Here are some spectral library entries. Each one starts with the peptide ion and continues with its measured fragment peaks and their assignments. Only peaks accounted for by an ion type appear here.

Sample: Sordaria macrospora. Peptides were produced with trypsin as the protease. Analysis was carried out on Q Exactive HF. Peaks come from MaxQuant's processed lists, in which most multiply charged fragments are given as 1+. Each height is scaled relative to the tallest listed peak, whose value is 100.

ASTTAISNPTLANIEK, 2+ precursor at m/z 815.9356
{129.102, 27} [y1-H2O]
{147.112, 4} [y1]
{159.078, 5} [b2]
{173.091, 7} [TA internal]
{215.139, 6} [TL internal]
{242.113, 10} [b3-H2O]
{243.133, 4} [IE internal]
{258.145, 8} [y2-H2O]
{276.155, 11} [y2]
{343.161, 23} [b4-H2O]
{361.171, 9} [b4]
{386.203, 4} [AISN internal]
{404.215, 4} [a5]
{414.199, 32} [b5-H2O]
{432.208, 17} [b5]
{497.272, 7} [PTLAN internal]
{503.284, 18} [y4]
{527.283, 4} [b6-H2O]
{574.320, 23} [y5]
{610.355, 9} [PTLANI internal]
{687.408, 9} [y6]
{885.503, 98} [y8]
{999.551, 27} [y9]
{1086.578, 100} [y10]
{1199.666, 50} [y11]
{1270.698, 14} [y12]
Confidence: high, 99%

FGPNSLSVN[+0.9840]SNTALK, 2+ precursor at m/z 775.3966
{120.081, 20} [immonium F]
{129.102, 27} [y1-H2O]
{130.086, 4} [y1-NH3]
{147.113, 15} [y1]
{184.109, 8} [PN-CO internal]
{201.123, 15} [SL internal]
{212.103, 31} [PN internal]
{216.098, 10} [NT internal]
{260.197, 9} [y2]
{269.124, 11} [GPN internal]
{281.124, 8} [PNS-H2O internal]
{299.135, 18} [PNS internal]
{331.234, 8} [y3]
{356.155, 5} [GPNS internal]
{416.192, 4} [b4]
{432.281, 4} [y4]
{546.323, 4} [y5]
{598.296, 9} [b6-H2O]
{599.288, 7} [b6-NH3]
{633.357, 30} [y6]
{664.348, 4} [y13-H2O^2]
{701.854, 4} [y14^2]
{748.385, 83} [y7]
{847.452, 32} [y8]
{917.460, 4} [y9-NH3]
{934.485, 100} [y9]
{1047.565, 32} [y10]
{1134.593, 27} [y11]
{1248.634, 17} [y12]
{1328.670, 13} [y13-NH3]
{1345.694, 36} [y13]
Confidence: high, 99%

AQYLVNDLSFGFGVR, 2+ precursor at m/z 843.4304
{120.081, 14} [immonium F]
{136.076, 25} [immonium Y]
{172.108, 4} [a2]
{173.129, 4} [LS-CO internal]
{175.119, 16} [y1]
{183.077, 16} [b2-NH3]
{200.103, 66} [b2]
{201.123, 9} [LS internal]
{214.120, 4} [VN internal]
{229.119, 8} [DL internal]
{249.160, 11} [YL-CO internal]
{277.155, 16} [YL internal]
{331.208, 17} [y3]
{343.163, 3} [NDL internal]
{346.137, 3} [b3-NH3]
{363.167, 52} [b3]
{476.250, 12} [b4]
{535.301, 10} [y5]
{682.367, 12} [y6]
{769.403, 27} [y7]
{882.489, 49} [y8]
{997.505, 21} [y9]
{1111.557, 100} [y10]
{1192.602, 4} [y11-H2O]
{1210.620, 81} [y11]
{1323.702, 42} [y12]
{1486.776, 21} [y13]
Confidence: high, 99%